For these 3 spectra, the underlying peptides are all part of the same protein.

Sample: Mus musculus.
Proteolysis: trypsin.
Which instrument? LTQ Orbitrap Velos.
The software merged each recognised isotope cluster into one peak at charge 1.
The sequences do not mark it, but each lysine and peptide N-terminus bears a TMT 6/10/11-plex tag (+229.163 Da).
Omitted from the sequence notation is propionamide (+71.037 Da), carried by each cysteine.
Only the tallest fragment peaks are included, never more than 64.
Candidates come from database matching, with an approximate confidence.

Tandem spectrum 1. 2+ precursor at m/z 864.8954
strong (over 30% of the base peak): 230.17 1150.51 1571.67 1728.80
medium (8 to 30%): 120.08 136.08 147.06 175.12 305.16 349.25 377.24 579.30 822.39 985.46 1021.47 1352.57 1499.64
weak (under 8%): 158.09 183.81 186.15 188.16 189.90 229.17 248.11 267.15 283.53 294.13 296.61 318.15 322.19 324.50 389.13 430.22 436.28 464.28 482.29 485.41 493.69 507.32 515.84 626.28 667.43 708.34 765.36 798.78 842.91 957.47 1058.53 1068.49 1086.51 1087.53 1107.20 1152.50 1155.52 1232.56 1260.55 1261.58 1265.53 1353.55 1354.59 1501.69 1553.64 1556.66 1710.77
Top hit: FSDEGGYTCFFR (very strong, 99%)
Fragment assignments: y1 +R 175.12, y2 +F 322.19, y8 1021.47, y9 +E 1150.51, y10 +D 1265.53, y11 +S 1352.57, b1 +F 377.24, b2 +S 464.28, b3 +D 579.30, b4 +E 708.34, b5 +G 765.36, b6 +G 822.39, b7 +Y 985.46, b8 +T 1086.51, b9 +C 1260.55, y1-NH3 158.09, y2-NH3 305.16, y4-NH3 626.28, b8-H2O 1068.49, a1 349.25, a2 436.28, a9 1232.56, p 1728.80, immonium F 120.08, immonium Y 136.08, tag ion 230.17

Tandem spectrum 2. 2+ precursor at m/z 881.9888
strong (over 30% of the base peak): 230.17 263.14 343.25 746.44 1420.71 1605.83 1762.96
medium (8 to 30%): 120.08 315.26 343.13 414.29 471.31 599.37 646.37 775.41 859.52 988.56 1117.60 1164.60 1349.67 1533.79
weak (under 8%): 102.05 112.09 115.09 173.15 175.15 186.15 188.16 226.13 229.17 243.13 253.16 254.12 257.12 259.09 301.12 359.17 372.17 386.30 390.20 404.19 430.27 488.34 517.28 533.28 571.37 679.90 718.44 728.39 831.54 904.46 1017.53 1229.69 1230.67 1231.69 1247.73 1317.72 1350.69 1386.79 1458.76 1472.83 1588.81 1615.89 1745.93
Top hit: LAGQFLEELRNPF (very strong, 99%)
Fragment assignments: y2 +PF 263.14, y4 +RN 533.28, y5 +L 646.37, y6 +E 775.41, y7 +E 904.46, y8 +L 1017.53, y9 +F 1164.60, y11 +GQ 1349.67, y12 +A 1420.71, b1 +L 343.25, b2 +A 414.29, b3 +G 471.31, b4 +Q 599.37, b5 +F 746.44, b6 +L 859.52, b7 +E 988.56, b8 +E 1117.60, b10 +LR 1386.79, y3-H2O 359.17, a1 315.26, a2 386.30, a4 571.37, a5 718.44, p 1762.96, int(LE) 243.13, int(AGQ) 257.12, int(EE) 259.09, int(FLE) 390.20, int(AGQF) 404.19, immonium E 102.05, immonium R-NH3 112.09, immonium F 120.08, tag ion 230.17

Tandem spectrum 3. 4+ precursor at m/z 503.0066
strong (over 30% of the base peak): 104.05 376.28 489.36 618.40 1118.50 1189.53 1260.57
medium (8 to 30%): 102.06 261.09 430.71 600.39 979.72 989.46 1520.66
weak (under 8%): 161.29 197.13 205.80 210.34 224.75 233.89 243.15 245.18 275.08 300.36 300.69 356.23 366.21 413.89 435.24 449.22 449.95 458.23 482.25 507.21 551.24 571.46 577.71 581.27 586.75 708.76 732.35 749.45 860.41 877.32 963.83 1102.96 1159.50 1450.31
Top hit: DHSYQEEAAMELK (very strong, 99%)
Fragment assignments: y1 +K 376.28, y2 +L 489.36, y2^2 245.18, y3 +E 618.40, y4 +M 749.45, b4 732.35, b5 +Q 860.41, b5^2 430.71, b6 +E 989.46, b7 +E 1118.50, b8 +A 1189.53, b9 +A 1260.57, b11 +ME 1520.66, y3-H2O 600.39, b7-NH3^2 551.24, b8-NH3^2 586.75, int(ME) 261.09, immonium E 102.06, immonium M 104.05

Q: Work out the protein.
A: Myelin-oligodendrocyte glycoprotein (Mog, Q61885).

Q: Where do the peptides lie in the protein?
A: FSDEGGYTCFFR (118-129), DHSYQEEAAMELK (130-142), LAGQFLEELRNPF (234-246).

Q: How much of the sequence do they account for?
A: Covered: 38 of 246 residues = 15%.